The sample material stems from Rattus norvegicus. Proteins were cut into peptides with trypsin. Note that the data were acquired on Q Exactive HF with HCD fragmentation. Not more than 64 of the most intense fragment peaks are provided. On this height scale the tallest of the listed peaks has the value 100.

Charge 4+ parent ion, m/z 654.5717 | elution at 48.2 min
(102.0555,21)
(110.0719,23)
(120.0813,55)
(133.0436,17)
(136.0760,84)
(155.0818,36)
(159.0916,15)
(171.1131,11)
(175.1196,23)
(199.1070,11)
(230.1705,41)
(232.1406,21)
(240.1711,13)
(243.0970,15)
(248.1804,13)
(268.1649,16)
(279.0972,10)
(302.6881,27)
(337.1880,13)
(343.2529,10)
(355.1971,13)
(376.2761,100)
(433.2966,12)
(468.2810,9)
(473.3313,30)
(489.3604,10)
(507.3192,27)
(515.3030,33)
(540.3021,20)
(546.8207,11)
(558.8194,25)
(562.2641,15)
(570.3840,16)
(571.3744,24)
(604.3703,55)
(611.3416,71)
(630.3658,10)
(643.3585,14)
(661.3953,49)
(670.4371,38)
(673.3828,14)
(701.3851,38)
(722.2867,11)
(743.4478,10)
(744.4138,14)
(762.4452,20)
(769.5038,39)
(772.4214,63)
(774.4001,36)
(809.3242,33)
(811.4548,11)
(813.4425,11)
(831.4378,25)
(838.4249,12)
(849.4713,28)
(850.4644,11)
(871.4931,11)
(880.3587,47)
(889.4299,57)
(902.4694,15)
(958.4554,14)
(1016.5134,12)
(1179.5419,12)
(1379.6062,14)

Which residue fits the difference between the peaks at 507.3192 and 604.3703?
A gap of 97.0511 fits proline (P), residue mass 97.0528.

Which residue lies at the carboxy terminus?
K, that is, lysine.

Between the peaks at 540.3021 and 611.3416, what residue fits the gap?
The residue matching the gap of 71.0395 is alanine (A), residue mass 71.0371.

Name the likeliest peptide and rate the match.
[TMT6plex]-YFAYDC[Carbamidomethyl]ESSFPGISTGPMK[TMT6plex]
Certainty: secure

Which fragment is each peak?
E immonium 102.0555, F immonium 120.0813, C(cam) immonium 133.0436, Y immonium 136.0760, int(PG) 155.0818, int(GI) 171.1131, cleaved tag 230.1705, int(PGI) 268.1649, int(YD) 279.0972, y3++ 302.6881, int(PGIS) 355.1971, y1 376.2761, y2 507.3192, b2 540.3021, y9++ 558.8194, y3 604.3703, b3 611.3416, y4 661.3953, y5 762.4452, b4 774.4001, y6 849.4713, b5 889.4299
Likely also present: [TMT6plex]-DVAWAPSIGLPTSTIASC[Carbamidomethyl]SQDGR, charge 4, m/z 655.34; its peaks: y1 175.1196, y2 232.1406, b3 515.3030, b4 701.3851, y6 722.2867, b5 772.4214, y7 809.3242, y8 880.3587